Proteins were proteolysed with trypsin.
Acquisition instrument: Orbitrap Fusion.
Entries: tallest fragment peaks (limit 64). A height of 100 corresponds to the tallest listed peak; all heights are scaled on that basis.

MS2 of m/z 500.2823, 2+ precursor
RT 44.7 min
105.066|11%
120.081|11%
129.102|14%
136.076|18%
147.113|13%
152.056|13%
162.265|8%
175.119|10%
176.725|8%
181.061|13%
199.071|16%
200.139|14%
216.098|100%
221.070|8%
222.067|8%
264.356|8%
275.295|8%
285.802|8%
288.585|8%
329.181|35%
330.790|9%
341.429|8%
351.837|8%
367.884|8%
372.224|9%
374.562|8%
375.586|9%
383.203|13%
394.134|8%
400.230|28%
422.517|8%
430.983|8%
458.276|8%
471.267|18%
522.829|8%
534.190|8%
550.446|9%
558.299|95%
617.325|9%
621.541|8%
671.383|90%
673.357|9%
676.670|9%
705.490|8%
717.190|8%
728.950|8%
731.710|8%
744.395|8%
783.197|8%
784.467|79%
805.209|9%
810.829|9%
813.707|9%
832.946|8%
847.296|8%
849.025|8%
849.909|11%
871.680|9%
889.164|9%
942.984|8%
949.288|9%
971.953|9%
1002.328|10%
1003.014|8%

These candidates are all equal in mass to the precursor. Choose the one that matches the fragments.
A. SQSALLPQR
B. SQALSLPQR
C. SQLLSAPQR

The peptide is SQLLSAPQR (C). b and y ions matched: 4 for A, 4 for B and 8 for C.

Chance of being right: 99%
Ions assigned:
- 175.119: y1
- 199.071: b2-NH3
- 216.098: b2
- 329.181: b3
- 383.203: y3-NH3
- 400.230: y3
- 471.267: y4
- 558.299: y5
- 671.383: y6
- 784.467: y7